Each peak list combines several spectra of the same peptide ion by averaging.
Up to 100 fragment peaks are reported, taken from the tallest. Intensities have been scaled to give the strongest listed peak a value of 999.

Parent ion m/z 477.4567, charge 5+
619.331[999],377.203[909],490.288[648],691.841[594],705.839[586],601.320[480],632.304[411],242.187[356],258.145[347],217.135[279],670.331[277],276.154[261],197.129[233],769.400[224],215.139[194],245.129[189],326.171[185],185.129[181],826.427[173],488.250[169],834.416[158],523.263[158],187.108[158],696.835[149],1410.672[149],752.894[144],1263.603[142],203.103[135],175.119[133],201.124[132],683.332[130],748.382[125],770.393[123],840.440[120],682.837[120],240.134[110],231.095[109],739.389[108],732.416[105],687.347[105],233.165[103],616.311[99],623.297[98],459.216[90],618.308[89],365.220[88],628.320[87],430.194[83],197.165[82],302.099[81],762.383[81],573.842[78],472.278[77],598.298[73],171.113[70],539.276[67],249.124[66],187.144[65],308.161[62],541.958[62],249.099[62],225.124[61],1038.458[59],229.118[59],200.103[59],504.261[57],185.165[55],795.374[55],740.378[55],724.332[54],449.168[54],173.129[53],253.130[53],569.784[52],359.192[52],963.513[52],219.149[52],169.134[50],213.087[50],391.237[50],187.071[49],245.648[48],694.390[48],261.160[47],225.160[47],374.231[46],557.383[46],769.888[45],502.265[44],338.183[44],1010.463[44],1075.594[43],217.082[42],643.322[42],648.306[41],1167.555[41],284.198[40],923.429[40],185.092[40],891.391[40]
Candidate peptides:
#1 IKPFKN[Deamidated]QAFKN[Deamidated]GEFIEITEK, 0.90
Formula: C111H171N25O33 | Matched intensity: 39% | Protein match: Alkyl hydroperoxide reductase C (ahpC, P0AE08)
Ions assigned:
* 276.154 = y2
* 377.203 = y3
* 490.288 = y4
* 245.648 = y4^2
* 619.331 = y5
* 732.416 = y6
* 242.187 = b2
* 365.220 = b6^2
* 1075.594 = b9
* 752.894 = b13^2
* 502.265 = b13^3
* 826.427 = b14^2
* 258.145 = y2-18
* 359.192 = y3-18
* 472.278 = y4-18
* 601.320 = y5-18
* 225.160 = b2-17
* 302.099 = int N[Deamidated]GE
* 430.194 = int KN[Deamidated]GE
* 449.168 = int N[Deamidated]GEF
* 488.250 = int PFKN[Deamidated]
* 616.311 = int PFKN[Deamidated]Q
* 687.347 = int PFKN[Deamidated]QA

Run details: Sample organism: Escherichia coli. The experiment used HCD for fragmentation.